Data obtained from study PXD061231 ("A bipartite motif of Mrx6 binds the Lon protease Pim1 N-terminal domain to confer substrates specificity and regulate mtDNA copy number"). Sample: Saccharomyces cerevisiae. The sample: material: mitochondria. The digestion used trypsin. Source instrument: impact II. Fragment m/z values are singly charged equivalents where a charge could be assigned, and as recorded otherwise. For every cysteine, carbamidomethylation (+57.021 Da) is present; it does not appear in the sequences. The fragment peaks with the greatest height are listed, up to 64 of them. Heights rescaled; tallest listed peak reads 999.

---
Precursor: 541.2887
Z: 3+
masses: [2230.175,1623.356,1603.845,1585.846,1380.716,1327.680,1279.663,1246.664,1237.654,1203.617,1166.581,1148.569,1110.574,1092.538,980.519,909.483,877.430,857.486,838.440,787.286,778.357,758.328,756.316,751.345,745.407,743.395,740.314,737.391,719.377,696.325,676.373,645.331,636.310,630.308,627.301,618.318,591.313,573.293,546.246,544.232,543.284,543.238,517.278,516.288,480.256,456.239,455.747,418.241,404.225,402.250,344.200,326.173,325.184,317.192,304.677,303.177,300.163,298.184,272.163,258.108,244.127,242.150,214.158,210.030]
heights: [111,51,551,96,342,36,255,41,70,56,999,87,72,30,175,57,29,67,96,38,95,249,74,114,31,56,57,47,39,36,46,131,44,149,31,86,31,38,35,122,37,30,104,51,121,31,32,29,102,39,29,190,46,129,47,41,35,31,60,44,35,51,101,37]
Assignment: QITIGEAATEKGFTR (confident, 99%)
Chemical formula: C70H116N20O24
Precursor mass error: -1.8 ppm
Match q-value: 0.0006
Protein's organism: Saccharomyces cerevisiae
Observed mass: 1620.844 Da
Order not fixed by the main ion series: Q1-I2, G5-E6, G12-R15
Assigned peaks: a(2) 214.158, b(2) 242.150, internal-AAT 244.127, internal-GEA 258.108, internal-TIG 272.163, y(5)++ 304.677, b(3)-H2O 325.184, b(3)-NH3 326.173, y(4) 480.256, b(12)-H2O++ 591.313, y(6)-H2O 719.377, y(6) 737.391, y(7) 838.440, y(8) 909.483, y(9) 980.519, y(10)-NH3 1092.538, y(11)-H2O 1148.569, y(11) 1166.581, y(12) 1279.663, y(13) 1380.716